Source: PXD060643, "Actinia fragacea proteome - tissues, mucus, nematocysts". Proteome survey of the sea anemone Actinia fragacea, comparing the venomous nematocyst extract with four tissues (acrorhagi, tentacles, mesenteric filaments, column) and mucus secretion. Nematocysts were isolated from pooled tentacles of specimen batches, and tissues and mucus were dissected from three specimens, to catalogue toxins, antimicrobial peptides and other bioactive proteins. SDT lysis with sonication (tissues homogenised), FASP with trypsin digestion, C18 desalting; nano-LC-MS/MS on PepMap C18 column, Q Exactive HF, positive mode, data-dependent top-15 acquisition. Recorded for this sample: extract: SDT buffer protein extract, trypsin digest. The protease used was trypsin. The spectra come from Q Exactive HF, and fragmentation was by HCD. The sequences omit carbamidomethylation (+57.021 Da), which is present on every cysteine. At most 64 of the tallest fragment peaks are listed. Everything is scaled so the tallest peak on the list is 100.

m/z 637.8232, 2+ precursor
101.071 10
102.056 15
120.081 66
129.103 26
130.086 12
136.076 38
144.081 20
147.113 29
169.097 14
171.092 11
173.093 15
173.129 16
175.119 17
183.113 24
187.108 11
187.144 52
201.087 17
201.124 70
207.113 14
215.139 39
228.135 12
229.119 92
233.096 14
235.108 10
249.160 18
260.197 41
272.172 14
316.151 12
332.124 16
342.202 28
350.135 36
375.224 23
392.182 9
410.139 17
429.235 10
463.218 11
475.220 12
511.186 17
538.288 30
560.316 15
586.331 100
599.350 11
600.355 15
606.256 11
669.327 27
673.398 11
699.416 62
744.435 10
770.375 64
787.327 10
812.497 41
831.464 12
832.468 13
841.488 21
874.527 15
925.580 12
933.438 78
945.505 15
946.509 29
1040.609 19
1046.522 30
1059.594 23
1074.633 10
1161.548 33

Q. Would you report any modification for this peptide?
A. No.

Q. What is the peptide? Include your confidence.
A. IDIYTMYDLK
Match confidence: near certain

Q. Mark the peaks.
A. 229.119 b2+ | 933.438 y7+ | 201.124 a2+ | 770.375 y6+ | 260.197 y2+ | 136.076 Y immonium | 1161.548 y9+ | 538.288 y4+ | 1046.522 y8+ | 147.113 y1+ | 342.202 b3+ | 669.327 y5+ | 129.103 y1-H2O+ | 375.224 y3+ | 511.186 internal TMYD | 410.139 internal MYD | 130.086 y1-NH3+ | 392.182 internal DIY

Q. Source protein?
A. Protocadherin-like protein (LOC116305706, A0A6P8J133, Actinia tenebrosa), residues 3778 to 3787.